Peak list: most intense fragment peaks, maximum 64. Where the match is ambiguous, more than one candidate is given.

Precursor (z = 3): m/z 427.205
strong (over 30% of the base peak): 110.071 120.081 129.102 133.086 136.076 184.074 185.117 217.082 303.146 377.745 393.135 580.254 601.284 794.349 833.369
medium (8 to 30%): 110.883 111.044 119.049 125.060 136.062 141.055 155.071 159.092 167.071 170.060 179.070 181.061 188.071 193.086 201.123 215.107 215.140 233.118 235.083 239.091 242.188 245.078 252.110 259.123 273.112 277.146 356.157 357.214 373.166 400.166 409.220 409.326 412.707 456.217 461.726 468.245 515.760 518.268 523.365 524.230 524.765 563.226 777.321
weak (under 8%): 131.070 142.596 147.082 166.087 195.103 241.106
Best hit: DELKDVYNHF, secure, 99%
PTMs: none | Explained intensity: 37% | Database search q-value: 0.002 | Protein's organism: Homo sapiens | Precursor neutral mass: 1278.593 Da | Residues whose order the peaks leave open: D1-E2, Y7-N8
Annotated peaks:
110.071	H immonium
120.081	F immonium
136.076	Y immonium
166.087	y1
217.082	a2
245.078	b2
303.146	y2
357.214	int LKD
400.166	y3-NH3
461.726	y7^2+
468.245	b4-H2O
518.268	y8^2+
563.226	y4-NH3
580.254	y4
601.284	b5
777.321	y6-NH3
794.349	y6

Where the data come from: Taxonomy: Homo sapiens. Experimental condition: material: primary tumor tissue (colon); clinical group: colorectal signet ring cell carcinoma; extract: HLA class I peptides (W6/32 immunoprecipitation). Take into account that no protease digestion was applied to these peptides. Data were collected on Orbitrap Ascend.